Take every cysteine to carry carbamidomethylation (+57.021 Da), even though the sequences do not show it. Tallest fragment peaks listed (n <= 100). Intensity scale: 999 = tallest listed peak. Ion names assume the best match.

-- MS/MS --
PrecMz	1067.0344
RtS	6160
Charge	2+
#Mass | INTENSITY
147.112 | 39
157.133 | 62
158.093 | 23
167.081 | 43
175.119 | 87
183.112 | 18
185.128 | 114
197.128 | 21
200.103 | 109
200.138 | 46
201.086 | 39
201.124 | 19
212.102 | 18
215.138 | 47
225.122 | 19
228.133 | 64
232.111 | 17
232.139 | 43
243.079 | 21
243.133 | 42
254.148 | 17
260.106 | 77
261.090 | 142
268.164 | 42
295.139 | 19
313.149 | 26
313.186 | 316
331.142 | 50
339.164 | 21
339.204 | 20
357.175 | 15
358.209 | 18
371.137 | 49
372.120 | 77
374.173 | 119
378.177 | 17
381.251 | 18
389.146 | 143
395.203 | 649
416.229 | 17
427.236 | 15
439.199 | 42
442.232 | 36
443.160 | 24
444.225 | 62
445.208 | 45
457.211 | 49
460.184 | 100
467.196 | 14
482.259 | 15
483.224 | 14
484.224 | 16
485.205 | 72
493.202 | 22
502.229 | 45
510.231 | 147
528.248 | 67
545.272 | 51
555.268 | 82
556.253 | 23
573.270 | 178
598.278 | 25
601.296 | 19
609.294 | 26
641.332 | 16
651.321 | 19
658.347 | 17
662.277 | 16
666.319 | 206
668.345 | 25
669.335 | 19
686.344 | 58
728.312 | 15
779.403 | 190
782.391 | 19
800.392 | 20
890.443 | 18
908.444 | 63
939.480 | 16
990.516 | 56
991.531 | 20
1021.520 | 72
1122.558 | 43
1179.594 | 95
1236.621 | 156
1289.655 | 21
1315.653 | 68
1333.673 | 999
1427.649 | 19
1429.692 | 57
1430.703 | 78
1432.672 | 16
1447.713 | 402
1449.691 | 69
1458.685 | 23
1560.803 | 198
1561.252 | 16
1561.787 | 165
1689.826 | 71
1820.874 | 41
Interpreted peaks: 175.119 [y1], 232.139 [y2], 395.203 [y3], 510.231 [y4], 609.294 [y5], 666.319 [y6], 779.403 [y7], 908.444 [y8], 1021.520 [y9], 1122.558 [y10], 1179.594 [y11], 1236.621 [y12], 1333.673 [y13], 1447.713 [y14], 1560.803 [y15], 1689.826 [y16], 1820.874 [y17], 185.128 [b2], 313.186 [b3], 444.225 [b4], 573.270 [b5], 686.344 [b6], 800.392 [b7], 158.093 [y1-NH3], 378.177 [y3-NH3], 493.202 [y4-NH3], 890.443 [y8-H2O], 1315.653 [y13-H2O], 1429.692 [y14-H2O], 1430.703 [y14-NH3], 668.345 [b6-H2O], 669.335 [b6-NH3], 782.391 [b7-H2O], 157.133 [a2], 416.229 [a4], 545.272 [a5], 197.128 [int TL-H2O], 200.103 [int AQ], 200.138 [int IN-CO], 212.102 [int NP], 215.138 [int TL], 225.122 [int EI-H2O], 228.133 [int IN], 232.111 [int QM-CO], 243.079 [int ME-H2O], 243.133 [int EI], 260.106 [int QM], 261.090 [int ME], 313.149 [int PGGT], 331.142 [int AQM], 339.164 [int EIN-H2O], 357.175 [int EIN], 371.137 [int QME-H2O], 374.173 [int MEI], 389.146 [int QME], 460.184 [int AQME], 502.229 [int QMEI]
Plausible peptides:
  LAQMEINPGGTLELGVDYGR: 0.99
Elemental formula: C92H149N25O31S
Calculated monoisotopic mass: 2132.0572 Da
Mass error: -1.4 ppm
Bond coverage: 18 of 19
Precursor neutral mass: 2132.054 Da
Order taken from the database: L1-A2

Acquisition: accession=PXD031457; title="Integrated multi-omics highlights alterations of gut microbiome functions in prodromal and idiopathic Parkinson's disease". Experimental condition: organism: human gut metagenome; material: feces. Digested with trypsin. MS instrument: Q Exactive HF.